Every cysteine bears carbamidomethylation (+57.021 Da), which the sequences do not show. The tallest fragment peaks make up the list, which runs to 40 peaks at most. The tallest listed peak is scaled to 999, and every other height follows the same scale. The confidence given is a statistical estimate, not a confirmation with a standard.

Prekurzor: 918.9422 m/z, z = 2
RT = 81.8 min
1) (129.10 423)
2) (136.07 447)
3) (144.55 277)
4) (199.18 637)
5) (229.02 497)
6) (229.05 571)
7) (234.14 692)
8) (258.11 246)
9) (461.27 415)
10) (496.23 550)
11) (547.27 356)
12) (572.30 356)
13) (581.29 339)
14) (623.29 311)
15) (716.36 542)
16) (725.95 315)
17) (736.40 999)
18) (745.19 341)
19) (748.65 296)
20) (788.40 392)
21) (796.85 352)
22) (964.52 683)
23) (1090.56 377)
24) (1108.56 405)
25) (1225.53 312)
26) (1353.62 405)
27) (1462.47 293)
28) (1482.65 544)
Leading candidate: LLQEDNCDIFQNLSK, 0.90
Modifications: only the fixed ones
Chemical formula: C78H125N21O28S
Calculated mass: 1835.8724 Da
Error: -1.4 ppm
Share of listed intensity explained: 49%
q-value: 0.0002
Protein's organism: Homo sapiens
Observed mass: 1835.870 Da
Order taken from the database: L1-Q3, D5-C7, D8-I9, F10-Q11, N12-L13, S14-K15
Assigned peaks: 234.14 y2+, 461.27 y4+, 736.40 y6+, 964.52 y8+, 1353.62 y11+, 1482.65 y12+, 129.10 y1-H2O+, 572.30 y5-NH3+, 796.85 y13-H2O++, 581.29 b5-H2O+, 199.18 a2+, 258.11 QE internal

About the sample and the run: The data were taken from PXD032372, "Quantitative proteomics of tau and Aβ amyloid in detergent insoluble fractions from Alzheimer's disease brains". Sample organism: Homo sapiens. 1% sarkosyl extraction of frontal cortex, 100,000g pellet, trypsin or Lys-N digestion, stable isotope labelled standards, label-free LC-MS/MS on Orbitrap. Experimental condition: material: frontal cortex; clinical group: Alzheimer's disease. Digested with trypsin. Setup: Orbitrap Eclipse, HCD.